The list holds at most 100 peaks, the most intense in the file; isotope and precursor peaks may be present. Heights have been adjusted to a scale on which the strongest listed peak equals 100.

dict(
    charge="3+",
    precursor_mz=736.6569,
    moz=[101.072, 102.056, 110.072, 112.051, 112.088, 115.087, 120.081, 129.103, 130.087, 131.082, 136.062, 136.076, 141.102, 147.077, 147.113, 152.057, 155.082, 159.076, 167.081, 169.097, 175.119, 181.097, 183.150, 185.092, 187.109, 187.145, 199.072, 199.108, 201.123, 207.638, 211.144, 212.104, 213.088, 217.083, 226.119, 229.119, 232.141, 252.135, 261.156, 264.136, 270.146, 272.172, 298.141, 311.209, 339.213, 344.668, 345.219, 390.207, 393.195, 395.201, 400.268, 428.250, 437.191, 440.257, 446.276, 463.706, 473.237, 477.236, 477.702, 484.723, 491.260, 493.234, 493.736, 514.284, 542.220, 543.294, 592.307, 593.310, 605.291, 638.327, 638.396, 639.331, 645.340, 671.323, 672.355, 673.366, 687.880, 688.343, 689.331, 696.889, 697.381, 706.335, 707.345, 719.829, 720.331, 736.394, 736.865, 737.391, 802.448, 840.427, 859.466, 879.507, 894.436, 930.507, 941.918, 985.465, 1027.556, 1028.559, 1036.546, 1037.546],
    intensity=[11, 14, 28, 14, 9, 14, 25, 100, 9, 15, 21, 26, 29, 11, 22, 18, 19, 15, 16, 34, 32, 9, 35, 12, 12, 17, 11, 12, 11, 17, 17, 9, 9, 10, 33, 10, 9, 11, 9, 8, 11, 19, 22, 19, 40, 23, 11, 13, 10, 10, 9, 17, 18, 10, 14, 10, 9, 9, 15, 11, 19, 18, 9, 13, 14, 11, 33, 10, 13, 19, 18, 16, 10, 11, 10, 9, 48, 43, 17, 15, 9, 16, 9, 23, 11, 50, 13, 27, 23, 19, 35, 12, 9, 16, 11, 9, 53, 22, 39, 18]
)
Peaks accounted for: 1027.556 -> y11 | 859.466 -> y9 | 592.307 -> y6 | 175.119 -> y1 | 110.072 -> imm H | 802.448 -> y8 | 1028.559 -> y11 13C | 491.260 -> y5 | 930.507 -> y10 | 477.702 -> b8-H3PO4(2+) | 102.056 -> imm E | 542.220 -> b9-H3PO4(2+) | 514.284 -> y11(2+) | 390.207 -> y4 | 605.291 -> b5-H3PO4 | 593.310 -> y6 13C | 112.088 -> imm R-NH3 | 232.141 -> y2
Leading candidate: NT(ph)RNHT(ph)PAEPAGPITTASGR - secure
Chemical formula: C84H140N30O36P2 | Mass error: -1.5 ppm | Bond coverage: 9 of 19 | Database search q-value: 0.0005 | Species: Neurospora crassa | Neutral mass: 2206.949 Da | Residues the ladder does not order: N1-E9, P13-I14, A17-S18

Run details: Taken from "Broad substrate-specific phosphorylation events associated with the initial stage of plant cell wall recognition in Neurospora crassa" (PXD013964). Source organism: Neurospora crassa. Proteins were subjected to digestion with trypsin. What were the spectra measured on? Q Exactive.